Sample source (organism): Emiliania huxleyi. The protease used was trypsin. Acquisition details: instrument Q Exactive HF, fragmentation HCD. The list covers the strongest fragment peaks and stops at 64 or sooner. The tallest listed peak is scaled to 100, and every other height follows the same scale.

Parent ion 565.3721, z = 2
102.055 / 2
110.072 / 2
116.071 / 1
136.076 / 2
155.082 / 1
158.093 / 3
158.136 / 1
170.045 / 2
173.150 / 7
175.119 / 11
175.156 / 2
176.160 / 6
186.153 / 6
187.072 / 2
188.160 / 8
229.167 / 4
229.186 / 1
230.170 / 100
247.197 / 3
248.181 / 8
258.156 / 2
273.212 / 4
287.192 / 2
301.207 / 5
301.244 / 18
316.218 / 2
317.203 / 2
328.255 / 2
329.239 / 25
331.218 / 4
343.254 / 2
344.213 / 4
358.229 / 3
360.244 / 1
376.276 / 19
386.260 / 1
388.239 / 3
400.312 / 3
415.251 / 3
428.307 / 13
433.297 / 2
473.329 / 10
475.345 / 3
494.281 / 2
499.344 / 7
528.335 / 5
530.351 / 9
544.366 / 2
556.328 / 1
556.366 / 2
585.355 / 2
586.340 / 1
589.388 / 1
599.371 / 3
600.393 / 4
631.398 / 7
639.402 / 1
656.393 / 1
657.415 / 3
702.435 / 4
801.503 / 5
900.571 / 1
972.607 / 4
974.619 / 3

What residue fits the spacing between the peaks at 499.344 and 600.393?
Between the peaks lies a gap of 101.049, matching threonine (T), for which the residue mass is 101.048.

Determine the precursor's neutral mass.
Take the m/z, subtract 1.00728, multiply what remains by 2, and you get 1128.730 Da.

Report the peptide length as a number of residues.
7 residues in total.

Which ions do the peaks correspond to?
m/z 376.276: y1
m/z 473.329: y2
m/z 530.351: y3
m/z 631.398: y4
m/z 702.435: y5
m/z 801.503: y6
m/z 329.239: b1
m/z 428.307: b2
m/z 499.344: b3
m/z 600.393: b4
m/z 657.415: b5
m/z 639.402: b5-H2O
m/z 301.244: a1
m/z 400.312: a2
m/z 556.366: p-H2O^2
m/z 230.170: intact tag

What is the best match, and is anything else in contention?
1. [TMT6plex]-VVATGPK[TMT6plex]: 99%

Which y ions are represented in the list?
y1, y2, y3, y4, y5 and y6.